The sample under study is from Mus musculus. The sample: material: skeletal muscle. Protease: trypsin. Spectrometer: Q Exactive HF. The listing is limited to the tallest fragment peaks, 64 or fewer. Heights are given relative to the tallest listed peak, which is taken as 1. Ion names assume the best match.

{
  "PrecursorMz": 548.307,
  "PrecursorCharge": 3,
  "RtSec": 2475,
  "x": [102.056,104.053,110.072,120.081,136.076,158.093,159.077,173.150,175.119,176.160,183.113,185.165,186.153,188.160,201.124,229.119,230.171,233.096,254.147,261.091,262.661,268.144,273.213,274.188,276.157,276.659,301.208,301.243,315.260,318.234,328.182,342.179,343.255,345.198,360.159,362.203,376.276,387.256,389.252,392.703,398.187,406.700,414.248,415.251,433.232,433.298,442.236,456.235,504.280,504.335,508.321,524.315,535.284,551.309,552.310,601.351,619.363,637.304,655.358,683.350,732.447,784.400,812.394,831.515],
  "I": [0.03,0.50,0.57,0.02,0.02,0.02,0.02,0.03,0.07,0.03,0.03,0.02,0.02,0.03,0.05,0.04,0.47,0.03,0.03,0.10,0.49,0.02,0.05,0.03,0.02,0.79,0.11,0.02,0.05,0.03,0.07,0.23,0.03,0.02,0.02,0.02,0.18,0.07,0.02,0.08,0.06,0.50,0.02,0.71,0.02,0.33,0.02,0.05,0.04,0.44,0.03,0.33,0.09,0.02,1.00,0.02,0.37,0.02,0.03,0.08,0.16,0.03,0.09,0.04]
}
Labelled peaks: 376.276 [y1], 433.298 [y2], 504.335 [y3], 619.363 [y4], 732.447 [y5], 831.515 [y6], 301.208 [b1], 415.251 [b2], 552.310 [b3], 276.659 [b3²⁺], 683.350 [b4], 342.179 [b4²⁺], 812.394 [b5], 406.700 [b5²⁺], 456.235 [b6²⁺], 601.351 [y4-H2O], 535.284 [b3-NH3], 268.144 [b3-NH3²⁺], 398.187 [b5-NH3²⁺], 273.213 [a1], 387.256 [a2], 524.315 [a3], 655.358 [a4], 784.400 [a5], 201.124 [internal-EV-CO], 229.119 [internal-EV], 233.096 [internal-ME-CO], 261.091 [internal-ME], 360.159 [internal-MEV], 102.056 [imm. E], 104.053 [imm. M], 110.072 [imm. H], 230.171 [tag ion]
Rank 1: (+229.16)-ANHMEVLDAGK(+229.16)
Conf.: 0.99
Elemental formula: C65[13C]8H121N17[15N]2O21S
Calculated monoisotopic mass: 1641.8914 Da
Explained intensity: 85%
Cleavages seen: 10 of 10
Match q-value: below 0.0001
Protein match: Purine nucleoside phosphorylase (Pnp, P23492)
Protein positions: 255-265
Taxon: Mus musculus
Observed mass: 1641.899 Da
Residues whose order the peaks leave open: none